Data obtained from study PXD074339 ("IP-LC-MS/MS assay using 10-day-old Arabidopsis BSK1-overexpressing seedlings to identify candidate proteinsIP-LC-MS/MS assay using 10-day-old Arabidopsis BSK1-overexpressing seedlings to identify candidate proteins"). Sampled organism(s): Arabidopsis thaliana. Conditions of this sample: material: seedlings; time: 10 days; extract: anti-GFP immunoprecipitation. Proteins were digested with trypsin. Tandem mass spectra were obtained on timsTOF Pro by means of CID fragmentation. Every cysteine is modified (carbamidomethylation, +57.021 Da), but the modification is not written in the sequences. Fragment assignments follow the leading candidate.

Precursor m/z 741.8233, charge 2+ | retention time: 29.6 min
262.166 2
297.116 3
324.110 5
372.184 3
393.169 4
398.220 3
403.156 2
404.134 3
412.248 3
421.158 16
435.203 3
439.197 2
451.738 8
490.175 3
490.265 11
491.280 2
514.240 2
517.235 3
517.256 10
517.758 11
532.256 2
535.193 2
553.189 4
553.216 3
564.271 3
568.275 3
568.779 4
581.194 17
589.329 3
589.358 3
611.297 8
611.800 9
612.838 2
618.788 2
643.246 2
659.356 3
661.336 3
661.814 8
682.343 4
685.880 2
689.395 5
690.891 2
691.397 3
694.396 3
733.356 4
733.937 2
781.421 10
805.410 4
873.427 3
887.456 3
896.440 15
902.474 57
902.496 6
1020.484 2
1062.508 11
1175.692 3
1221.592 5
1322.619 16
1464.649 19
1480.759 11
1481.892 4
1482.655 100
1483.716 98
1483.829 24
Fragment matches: 1482.655 (prec+), 902.474 (y8+), 581.194 (b4+), 1322.619 (y11+), 421.158 (b3+), 490.265 (y4+), 1062.508 (y9+), 661.814 (y11++), 451.738 (y8++), 393.169 (a3+), 805.410 (y7+), 589.329 (y5+), 403.156 (b3-H2O+)
Sequence: CPYCPTDVDISR [high]
Modified residues: only the fixed ones
Precursor mass error: +2.8 ppm
Intensity explained: 43%
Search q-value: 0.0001
Order taken from the database: P2-Y3, T6-D7, D9-R12